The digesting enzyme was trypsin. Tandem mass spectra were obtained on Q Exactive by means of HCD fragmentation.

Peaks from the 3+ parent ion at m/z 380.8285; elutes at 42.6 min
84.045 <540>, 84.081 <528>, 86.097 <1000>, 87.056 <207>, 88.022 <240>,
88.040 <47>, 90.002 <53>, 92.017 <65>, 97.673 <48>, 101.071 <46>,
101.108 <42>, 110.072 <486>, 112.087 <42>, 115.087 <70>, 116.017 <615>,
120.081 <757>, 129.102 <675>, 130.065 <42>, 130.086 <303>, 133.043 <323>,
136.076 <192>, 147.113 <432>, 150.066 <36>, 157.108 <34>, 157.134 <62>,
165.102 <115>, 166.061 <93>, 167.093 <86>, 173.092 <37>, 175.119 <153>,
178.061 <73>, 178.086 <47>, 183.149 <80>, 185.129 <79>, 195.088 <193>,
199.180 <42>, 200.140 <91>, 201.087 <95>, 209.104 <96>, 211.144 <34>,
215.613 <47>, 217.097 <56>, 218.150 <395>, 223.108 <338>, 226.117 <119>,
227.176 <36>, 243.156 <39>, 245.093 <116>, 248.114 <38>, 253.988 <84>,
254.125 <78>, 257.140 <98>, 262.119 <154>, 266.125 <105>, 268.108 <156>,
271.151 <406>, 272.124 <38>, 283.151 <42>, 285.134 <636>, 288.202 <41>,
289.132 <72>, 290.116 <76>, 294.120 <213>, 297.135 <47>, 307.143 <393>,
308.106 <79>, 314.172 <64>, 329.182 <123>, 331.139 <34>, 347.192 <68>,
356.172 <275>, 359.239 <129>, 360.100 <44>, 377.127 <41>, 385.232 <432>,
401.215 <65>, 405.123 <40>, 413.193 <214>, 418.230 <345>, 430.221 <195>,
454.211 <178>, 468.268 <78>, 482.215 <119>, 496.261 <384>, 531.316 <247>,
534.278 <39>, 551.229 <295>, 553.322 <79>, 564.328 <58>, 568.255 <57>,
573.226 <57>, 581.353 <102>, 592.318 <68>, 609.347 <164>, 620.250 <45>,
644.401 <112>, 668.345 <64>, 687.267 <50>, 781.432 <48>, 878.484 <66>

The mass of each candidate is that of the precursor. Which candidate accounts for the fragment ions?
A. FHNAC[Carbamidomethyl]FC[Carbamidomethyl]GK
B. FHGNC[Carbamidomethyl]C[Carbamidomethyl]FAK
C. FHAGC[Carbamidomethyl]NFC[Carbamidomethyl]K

C: FHAGC[Carbamidomethyl]NFC[Carbamidomethyl]K. b and y ion matches: 2 for A, 3 for B and 9 for C.

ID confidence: very strong
Assignments: 84.081 imm K-17, 87.056 imm N, 101.108 imm K, 110.072 imm H, 120.081 imm F, 129.102 y1-18, 130.086 y1-17, 133.043 imm C(cam), 147.113 y1, 257.140 a2, 266.125 HAG internal, 285.134 b2, 289.132 y2-18, 290.116 y2-17, 307.143 y2, 356.172 b3, 413.193 b4, 454.211 y3, 551.229 y4-17, 568.255 y4, 573.226 b5, 687.267 b6
Probable second peptide in the scan: RNPQLLAEAK, charge 3, m/z 380.56; its peaks: 218.150 y2, 271.151 b2, 347.192 y3, 418.230 y4, 496.261 b4, 531.316 y5, 609.347 b5, 644.401 y6